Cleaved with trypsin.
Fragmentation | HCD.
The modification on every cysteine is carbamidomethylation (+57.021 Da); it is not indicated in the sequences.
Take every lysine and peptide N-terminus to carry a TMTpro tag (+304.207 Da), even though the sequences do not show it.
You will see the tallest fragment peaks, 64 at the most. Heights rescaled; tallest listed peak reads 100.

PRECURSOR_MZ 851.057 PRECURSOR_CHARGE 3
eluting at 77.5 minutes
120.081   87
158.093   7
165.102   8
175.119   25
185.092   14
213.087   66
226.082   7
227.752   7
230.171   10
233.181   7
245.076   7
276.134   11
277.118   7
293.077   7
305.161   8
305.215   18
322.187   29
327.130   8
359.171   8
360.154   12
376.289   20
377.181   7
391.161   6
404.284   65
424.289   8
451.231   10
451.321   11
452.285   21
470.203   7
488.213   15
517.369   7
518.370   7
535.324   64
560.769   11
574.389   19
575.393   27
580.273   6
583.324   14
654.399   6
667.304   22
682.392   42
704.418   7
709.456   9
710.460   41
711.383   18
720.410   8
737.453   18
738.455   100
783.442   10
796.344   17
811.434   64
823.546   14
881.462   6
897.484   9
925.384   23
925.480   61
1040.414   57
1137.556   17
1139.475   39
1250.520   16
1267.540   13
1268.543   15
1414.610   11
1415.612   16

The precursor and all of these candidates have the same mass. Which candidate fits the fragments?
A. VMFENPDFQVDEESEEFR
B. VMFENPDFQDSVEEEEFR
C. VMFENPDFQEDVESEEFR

(A)

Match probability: 99%
Peak assignments: 120.081: imm(F) | 213.087: internal-PD | 404.284: b1+ | 535.324: b2+ | 811.434: b4+ | 925.480: b5+ | 1040.414: y8+ | 682.392: b3+ | 1139.475: y9+ | 322.187: y2+ | 175.119: y1+ | 925.384: y7+ | 667.304: y5+ | 376.289: a1+ | 305.215: cleaved tag | 1137.556: b7+ | 796.344: y6+ | 1415.612: y11+ isotope | 1250.520: y10-NH3+ | 1268.543: y10+ isotope | 488.213: internal-FENP | 185.092: internal-PD-CO | 1267.540: y10+ | 360.154: internal-PDF | 276.134: internal-FQ | 1414.610: y11+ | 451.231: y3+ | 783.442: a4+ | 897.484: a5+ | 327.130: internal-NPD | 305.161: y2-NH3+ | 277.118: internal-FE | 245.076: internal-DE | 158.093: y1-NH3+ | 391.161: internal-FEN | 654.399: a3+ | 580.273: y4+